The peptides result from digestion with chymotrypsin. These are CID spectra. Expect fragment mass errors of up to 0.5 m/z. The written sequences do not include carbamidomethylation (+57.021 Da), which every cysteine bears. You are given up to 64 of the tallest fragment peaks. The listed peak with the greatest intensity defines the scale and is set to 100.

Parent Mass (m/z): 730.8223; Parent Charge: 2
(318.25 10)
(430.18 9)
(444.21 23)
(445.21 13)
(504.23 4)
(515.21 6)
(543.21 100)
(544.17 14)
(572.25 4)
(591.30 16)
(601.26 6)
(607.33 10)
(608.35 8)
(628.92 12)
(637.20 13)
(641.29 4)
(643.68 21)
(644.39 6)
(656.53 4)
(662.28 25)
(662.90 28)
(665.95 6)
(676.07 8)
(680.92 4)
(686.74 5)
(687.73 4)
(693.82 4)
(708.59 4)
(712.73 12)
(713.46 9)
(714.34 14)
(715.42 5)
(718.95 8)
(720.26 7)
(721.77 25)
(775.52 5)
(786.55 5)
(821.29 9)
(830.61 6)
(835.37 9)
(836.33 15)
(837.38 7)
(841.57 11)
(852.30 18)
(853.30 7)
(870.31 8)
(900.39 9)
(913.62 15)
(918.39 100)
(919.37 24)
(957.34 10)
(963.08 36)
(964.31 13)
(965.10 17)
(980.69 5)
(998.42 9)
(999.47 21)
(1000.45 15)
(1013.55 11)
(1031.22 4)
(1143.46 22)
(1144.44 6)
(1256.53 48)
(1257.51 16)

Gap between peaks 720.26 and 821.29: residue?
Observed 101.03, residue mass 101.05, matched to threonine (T).

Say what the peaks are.
y2 = 318.25 | b4 = 430.18 | y4 = 504.23 | a5 = 515.21 | b5 = 543.21 | b5 iso1 = 544.17 | y5 = 591.30 | y6 = 720.26 | precursor-H2O++ = 721.77 | y7 = 821.29 | b8-H2O = 852.30 | b8 = 870.31 | y8-H2O = 900.39 | y8 = 918.39 | y8 iso1 = 919.37 | b9 = 957.34 | b11 = 1143.46 | b11 iso1 = 1144.44 | b12 = 1256.53 | b12 iso1 = 1257.51

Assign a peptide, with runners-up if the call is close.
(pyro)-QGM(ox)NLPTESGELW (confidence 0.99)

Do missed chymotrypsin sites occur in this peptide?
1, on the C-terminal side of L12.